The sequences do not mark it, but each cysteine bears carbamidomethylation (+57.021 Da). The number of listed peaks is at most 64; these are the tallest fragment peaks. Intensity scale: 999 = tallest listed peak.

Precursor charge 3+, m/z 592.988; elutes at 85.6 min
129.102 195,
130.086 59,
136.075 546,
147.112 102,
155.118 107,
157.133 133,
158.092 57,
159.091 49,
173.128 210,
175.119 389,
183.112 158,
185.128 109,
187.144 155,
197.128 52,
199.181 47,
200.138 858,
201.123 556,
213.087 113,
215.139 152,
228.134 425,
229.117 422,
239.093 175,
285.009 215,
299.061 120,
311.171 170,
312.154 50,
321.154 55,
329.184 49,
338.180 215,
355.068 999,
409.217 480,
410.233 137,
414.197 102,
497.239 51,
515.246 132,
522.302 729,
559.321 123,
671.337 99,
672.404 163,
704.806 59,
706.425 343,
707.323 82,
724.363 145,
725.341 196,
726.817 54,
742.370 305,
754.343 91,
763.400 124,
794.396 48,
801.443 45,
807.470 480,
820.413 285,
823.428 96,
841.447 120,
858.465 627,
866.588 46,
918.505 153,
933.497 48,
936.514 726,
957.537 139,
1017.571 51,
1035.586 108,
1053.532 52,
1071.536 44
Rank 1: NLTVENAVETLALAYR
Confidence in the match: secure
Modifications: none
Theoretical neutral mass: 1775.9418 Da
Matched intensity: 68%
Cleavages seen: 11 of 15
Taxon: Nasonia vitripennis
Observed mass: 1775.942 Da
Stretches of unproven order: N1-L2, V4-N6, L11-A12
Labelled peaks:
| m/z | ion |
|---|---|
| 175.119 | y1+ |
| 338.180 | y2+ |
| 409.217 | y3+ |
| 522.302 | y4+ |
| 706.425 | y6+ |
| 807.470 | y7+ |
| 936.514 | y8+ |
| 1035.586 | y9+ |
| 228.134 | b2+ |
| 329.184 | b3+ |
| 671.337 | b6+ |
| 742.370 | b7+ |
| 841.447 | b8+ |
| 1071.536 | b10+ |
| 158.092 | y1-NH3+ |
| 321.154 | y2-NH3+ |
| 918.505 | y8-H2O+ |
| 1017.571 | y9-H2O+ |
| 311.171 | b3-H2O+ |
| 312.154 | b3-NH3+ |
| 410.233 | b4-H2O+ |
| 724.363 | b7-H2O+ |
| 725.341 | b7-NH3+ |
| 823.428 | b8-H2O+ |
| 1053.532 | b10-H2O+ |
| 200.138 | a2+ |
| 157.133 | int(LA-CO) |
| 173.128 | int(TV-CO) |
| 183.112 | int(TV-H2O) |
| 185.128 | int(LA) |
| 187.144 | int(LT-CO) |
| 197.128 | int(LT-H2O) |
| 201.123 | int(TV) |
| 215.139 | int(LT) |
| 229.117 | int(VE) |
| 414.197 | int(VENA) |
| 136.075 | imm Y |

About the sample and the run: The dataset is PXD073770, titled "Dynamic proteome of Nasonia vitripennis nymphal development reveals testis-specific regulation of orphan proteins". Organism: Nasonia vitripennis. The protein sample was treated with trypsin for digestion. For these measurements the instrument was Q Exactive HF.